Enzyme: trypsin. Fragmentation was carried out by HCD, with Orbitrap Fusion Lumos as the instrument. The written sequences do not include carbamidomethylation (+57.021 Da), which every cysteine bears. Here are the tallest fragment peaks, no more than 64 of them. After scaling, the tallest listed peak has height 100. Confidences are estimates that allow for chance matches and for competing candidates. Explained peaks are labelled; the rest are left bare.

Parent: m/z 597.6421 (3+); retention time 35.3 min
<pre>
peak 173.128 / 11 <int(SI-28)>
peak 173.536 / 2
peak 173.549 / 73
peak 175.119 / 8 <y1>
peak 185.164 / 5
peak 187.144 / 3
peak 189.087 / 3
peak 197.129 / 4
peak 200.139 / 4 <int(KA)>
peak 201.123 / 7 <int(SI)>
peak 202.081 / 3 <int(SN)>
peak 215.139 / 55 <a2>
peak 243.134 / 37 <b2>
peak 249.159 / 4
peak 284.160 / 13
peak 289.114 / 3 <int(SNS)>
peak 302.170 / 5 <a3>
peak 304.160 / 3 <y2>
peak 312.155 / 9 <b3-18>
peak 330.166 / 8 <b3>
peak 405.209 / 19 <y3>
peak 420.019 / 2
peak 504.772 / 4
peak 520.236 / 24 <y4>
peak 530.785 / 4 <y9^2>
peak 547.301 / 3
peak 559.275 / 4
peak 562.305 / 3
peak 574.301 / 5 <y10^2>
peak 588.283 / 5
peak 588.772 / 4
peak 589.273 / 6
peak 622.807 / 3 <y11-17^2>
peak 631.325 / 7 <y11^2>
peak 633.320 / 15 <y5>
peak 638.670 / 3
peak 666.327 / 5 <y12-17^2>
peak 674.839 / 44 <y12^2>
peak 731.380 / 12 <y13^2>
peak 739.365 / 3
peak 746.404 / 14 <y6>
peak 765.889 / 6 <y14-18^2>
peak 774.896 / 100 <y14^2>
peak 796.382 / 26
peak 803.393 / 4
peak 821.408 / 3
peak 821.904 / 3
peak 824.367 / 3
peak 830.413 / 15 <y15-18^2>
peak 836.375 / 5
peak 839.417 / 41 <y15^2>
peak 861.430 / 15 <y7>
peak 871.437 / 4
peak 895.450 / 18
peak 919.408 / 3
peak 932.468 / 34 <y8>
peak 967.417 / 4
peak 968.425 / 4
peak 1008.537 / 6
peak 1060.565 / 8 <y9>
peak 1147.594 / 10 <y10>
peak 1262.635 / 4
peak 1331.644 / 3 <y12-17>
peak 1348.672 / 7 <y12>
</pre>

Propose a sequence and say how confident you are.
IESISNSKADLIDTER
Confidence: firm

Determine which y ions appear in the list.
y1, y2, y3, y4, y5, y6, y7, y8, y9, y10, y11, y12, y13, y14 and y15.

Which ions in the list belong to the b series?
b2 and b3.